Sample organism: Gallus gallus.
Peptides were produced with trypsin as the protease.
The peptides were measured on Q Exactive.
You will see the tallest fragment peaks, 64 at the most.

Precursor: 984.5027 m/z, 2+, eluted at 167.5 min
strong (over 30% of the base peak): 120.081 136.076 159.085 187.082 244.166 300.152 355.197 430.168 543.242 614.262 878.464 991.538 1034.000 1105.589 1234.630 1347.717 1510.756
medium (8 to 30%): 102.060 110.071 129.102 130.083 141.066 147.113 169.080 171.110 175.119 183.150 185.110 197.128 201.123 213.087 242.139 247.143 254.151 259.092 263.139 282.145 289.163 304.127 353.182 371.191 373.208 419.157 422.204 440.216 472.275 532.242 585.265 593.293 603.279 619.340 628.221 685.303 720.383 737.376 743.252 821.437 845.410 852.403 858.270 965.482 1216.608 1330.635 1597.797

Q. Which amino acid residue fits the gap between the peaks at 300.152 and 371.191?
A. Peak-to-peak difference 71.039; matches alanine (A), residue mass 71.037.

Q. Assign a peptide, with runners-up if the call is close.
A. EGLASYLENLGTTFVEPK (99%)

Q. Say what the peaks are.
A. y2 (244.17) | y8 (878.46) | y11 (1234.63) | imm Y (136.08) | y12 (1347.72) | y3-H2O (355.20) | y10 (1105.59) | imm F (120.08) | b3 (300.15) | y13 (1510.76) | y9 (991.54) | y14 (1597.80) | y1-H2O (129.10) | y11-H2O (1216.61) | y1 (147.11) | b4-H2O (353.18) | y5 (619.34) | y3 (373.21) | b3-H2O (282.15) | b5-H2O (440.22) | y7 (821.44) | int(FV) (247.14) | y4 (472.28) | y6 (720.38) | b8-H2O (845.41) | b6-H2O (603.28) | b4 (371.19)

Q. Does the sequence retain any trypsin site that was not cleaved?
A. None.